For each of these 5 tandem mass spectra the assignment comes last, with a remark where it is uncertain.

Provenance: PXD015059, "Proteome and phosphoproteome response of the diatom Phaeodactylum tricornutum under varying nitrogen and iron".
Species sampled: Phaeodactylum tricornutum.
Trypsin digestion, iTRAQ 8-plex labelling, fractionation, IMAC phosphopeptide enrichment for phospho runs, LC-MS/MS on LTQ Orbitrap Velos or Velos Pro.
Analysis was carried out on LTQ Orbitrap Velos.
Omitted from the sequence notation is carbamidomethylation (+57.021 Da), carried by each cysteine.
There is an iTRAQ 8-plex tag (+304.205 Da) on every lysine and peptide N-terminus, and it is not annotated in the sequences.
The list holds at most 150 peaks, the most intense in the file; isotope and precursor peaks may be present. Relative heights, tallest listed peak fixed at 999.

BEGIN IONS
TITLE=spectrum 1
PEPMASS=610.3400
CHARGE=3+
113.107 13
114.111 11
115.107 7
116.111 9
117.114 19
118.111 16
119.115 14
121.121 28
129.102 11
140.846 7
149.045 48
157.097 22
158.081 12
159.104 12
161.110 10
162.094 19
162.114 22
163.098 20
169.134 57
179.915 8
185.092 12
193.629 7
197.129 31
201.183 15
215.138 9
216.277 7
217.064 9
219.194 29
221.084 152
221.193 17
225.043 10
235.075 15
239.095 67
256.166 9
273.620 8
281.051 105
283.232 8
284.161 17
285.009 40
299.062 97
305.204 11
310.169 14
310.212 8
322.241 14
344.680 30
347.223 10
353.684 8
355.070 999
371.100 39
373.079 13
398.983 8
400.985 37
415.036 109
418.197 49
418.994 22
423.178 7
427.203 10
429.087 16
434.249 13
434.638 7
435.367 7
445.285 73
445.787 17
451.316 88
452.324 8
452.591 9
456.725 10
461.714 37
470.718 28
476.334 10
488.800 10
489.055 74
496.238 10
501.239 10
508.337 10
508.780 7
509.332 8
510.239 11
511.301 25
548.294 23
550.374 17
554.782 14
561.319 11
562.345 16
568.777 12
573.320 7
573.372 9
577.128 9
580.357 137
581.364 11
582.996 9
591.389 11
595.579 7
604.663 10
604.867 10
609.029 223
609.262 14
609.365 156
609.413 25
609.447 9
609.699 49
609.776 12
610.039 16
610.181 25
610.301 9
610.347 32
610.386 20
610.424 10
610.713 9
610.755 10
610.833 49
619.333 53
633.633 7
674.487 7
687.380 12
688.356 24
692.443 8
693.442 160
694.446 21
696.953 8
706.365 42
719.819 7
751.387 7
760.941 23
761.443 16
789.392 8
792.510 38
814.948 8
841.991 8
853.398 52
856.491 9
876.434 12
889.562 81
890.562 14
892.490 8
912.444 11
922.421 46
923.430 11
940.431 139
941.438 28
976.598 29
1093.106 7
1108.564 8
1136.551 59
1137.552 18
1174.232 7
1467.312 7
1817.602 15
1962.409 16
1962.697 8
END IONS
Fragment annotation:
mz,ion
451.316,y1 +K
580.357,y2 +E
693.442,y3 +I
347.223,y3++
792.510,y4 +V
889.562,y5 +P
445.285,y5++
976.598,y6 +S
488.800,y6++
434.249,b1 +E
548.294,b2 +N
619.333,b3 +A
706.365,b4 +S
853.398,b5 +M(+15.99)
940.431,b6 +S
1136.551,b8 +PV
562.345,y2-H2O
688.356,b4-H2O
789.392,b5-CH4SO
876.434,b6-CH4SO
922.421,b6-H2O
912.444,a6
1108.564,a8
604.663,p-NH3+++
284.161,int SPV
310.212,int PVI
113.107,reporter ion
114.111,reporter ion
115.107,reporter ion
116.111,reporter ion
117.114,reporter ion
118.111,reporter ion
119.115,reporter ion
121.121,reporter ion
445.787,y5++ isotope
452.324,y1 isotope
581.364,y2 isotope
694.446,y3 isotope
890.562,y5 isotope
923.430,b6-H2O isotope
941.438,b6 isotope
1137.552,b8 isotope
Best hit: ENASM(+15.99)SPVIEK (highly likely)
Bonds covered: 10 of 10

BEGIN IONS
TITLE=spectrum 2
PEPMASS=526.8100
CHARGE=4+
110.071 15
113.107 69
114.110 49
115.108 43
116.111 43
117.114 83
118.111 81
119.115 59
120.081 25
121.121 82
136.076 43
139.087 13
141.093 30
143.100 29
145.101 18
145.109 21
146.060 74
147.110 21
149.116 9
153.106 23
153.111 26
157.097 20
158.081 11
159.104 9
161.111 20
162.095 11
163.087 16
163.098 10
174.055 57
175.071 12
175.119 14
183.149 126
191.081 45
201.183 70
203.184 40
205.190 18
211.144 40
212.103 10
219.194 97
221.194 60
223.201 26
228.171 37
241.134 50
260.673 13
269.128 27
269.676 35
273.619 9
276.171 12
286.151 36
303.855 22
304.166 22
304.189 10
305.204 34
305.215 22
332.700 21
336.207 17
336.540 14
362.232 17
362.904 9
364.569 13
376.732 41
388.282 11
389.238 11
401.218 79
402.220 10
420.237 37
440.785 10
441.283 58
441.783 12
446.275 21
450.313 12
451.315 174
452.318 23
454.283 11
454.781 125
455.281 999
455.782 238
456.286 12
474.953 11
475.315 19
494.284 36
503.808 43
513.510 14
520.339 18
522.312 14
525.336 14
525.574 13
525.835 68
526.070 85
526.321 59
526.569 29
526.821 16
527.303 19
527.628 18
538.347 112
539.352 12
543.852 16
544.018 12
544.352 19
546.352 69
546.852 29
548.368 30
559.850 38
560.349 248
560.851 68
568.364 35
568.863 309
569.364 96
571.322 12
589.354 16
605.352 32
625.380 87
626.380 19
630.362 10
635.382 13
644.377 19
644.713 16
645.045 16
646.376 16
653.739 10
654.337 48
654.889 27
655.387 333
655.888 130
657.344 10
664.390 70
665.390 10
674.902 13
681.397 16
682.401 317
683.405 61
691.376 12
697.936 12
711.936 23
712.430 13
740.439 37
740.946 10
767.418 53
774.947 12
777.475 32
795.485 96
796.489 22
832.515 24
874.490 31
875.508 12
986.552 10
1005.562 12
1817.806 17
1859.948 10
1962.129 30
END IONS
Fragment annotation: none
Best hit: no reliable match

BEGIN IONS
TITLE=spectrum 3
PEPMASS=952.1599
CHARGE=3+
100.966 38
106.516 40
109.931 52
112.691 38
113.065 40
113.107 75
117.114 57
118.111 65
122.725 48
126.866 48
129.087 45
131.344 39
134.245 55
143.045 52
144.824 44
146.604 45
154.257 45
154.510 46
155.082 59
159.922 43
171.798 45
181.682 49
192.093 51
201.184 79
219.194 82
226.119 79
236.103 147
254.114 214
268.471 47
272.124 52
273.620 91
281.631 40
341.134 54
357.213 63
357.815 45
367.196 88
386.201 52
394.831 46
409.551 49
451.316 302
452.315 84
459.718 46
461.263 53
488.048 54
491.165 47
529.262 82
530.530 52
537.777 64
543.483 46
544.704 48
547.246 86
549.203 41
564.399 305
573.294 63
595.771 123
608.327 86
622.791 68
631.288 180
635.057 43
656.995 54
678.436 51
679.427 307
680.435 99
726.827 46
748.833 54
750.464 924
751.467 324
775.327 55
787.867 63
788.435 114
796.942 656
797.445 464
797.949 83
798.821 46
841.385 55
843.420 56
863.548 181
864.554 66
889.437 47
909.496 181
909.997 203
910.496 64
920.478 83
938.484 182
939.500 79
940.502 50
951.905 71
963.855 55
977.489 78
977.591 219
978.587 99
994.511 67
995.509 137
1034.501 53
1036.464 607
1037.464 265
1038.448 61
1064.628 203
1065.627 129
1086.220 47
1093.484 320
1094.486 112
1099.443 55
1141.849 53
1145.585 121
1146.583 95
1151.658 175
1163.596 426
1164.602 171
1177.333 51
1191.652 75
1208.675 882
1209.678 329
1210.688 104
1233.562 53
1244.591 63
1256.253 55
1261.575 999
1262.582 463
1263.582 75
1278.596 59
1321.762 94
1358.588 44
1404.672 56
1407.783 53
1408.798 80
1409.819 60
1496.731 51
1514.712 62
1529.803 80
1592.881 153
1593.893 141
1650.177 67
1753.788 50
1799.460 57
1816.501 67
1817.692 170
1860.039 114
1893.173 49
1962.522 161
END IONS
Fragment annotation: none
Best hit: no reliable match

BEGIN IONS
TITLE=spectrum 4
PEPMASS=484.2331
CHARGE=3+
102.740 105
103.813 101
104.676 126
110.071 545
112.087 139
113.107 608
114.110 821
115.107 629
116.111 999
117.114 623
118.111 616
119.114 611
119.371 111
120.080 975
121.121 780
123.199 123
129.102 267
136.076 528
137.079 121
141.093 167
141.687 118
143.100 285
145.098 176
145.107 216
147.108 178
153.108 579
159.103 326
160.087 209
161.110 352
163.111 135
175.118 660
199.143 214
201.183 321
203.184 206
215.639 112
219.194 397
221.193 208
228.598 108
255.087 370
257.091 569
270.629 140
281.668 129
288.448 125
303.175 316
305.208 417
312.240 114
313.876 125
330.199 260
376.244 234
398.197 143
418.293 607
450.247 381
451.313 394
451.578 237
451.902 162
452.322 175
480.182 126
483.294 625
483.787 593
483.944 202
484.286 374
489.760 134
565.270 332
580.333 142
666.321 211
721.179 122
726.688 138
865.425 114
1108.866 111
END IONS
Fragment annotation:
mz,ion
175.118,y1 +R
303.175,y3 +AG
450.247,y4 +F
565.270,y5 +D
666.321,y6 +T
418.293,b1 +I
451.578,p-H3PO4+++
112.087,Imm-R-NH3
305.208,intact tag
113.107,reporter ion
114.110,reporter ion
115.107,reporter ion
116.111,reporter ion
117.114,reporter ion
118.111,reporter ion
119.114,reporter ion
121.121,reporter ion
Best hit: IAS(+79.97)ETDFAGR (highly likely)
Bonds covered: 6 of 9

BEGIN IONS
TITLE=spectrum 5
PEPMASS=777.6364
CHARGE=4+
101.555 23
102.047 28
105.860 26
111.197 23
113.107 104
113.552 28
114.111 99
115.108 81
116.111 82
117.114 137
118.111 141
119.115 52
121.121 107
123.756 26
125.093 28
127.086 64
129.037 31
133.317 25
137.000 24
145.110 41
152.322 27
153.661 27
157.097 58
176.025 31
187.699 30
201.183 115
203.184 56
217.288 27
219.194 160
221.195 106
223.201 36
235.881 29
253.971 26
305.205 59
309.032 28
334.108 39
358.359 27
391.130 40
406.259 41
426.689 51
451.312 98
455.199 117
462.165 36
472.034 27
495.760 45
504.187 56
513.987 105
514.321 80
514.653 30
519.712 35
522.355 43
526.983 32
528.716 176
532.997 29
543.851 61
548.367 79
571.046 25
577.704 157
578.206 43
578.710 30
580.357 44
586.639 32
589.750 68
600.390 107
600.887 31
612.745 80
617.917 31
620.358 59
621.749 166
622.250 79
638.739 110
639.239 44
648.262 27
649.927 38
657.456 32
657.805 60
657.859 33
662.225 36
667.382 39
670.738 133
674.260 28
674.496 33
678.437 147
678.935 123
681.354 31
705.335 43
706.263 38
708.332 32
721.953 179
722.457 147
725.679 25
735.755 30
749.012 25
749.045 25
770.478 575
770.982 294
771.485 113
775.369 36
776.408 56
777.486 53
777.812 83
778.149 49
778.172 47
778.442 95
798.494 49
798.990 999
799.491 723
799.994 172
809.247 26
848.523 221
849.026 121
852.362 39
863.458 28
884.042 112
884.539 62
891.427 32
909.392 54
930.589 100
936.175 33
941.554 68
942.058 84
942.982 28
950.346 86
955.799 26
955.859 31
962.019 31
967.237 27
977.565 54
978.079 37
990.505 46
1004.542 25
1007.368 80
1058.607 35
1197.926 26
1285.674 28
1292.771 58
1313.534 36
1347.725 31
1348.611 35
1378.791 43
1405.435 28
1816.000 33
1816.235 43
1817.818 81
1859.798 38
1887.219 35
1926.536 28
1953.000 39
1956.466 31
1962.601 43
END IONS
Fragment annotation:
mz,ion
451.312,y1 +K
522.355,y2 +A
930.589,y6
543.851,y7++ +R
600.390,y8++ +L
649.927,y9++ +V
678.437,y10++ +G
721.953,y11++ +S
770.478,y12++ +P
513.987,y12+++
798.990,y13++ +G
532.997,y13+++
848.523,y14++ +V
884.042,y15++ +A
941.554,y16++ +D
406.259,b1 +T
950.346,b5
1007.368,b6 +G
705.335,b4-H3PO4
852.362,b5-H3PO4
909.392,b6-H3PO4
1313.534,b10-H3PO4
157.097,int VG
334.108,int M(+15.99)AD
391.130,int GM(+15.99)AD
113.107,reporter ion
114.111,reporter ion
115.108,reporter ion
116.111,reporter ion
117.114,reporter ion
118.111,reporter ion
119.115,reporter ion
121.121,reporter ion
514.321,y12+++ isotope
514.653,y12+++ 2nd isotope
600.887,y8++ isotope
678.935,y10++ isotope
722.457,y11++ isotope
770.982,y12++ isotope
771.485,y12++ 2nd isotope
799.491,y13++ isotope
799.994,y13++ 2nd isotope
849.026,y14++ isotope
884.539,y15++ isotope
942.058,y16++ isotope
Best hit: TDS(+79.97)DM(+15.99)GM(+15.99)ADAVGPSGVLRPPLTAK selected as M+1 (highly likely)
Bonds covered: 16 of 23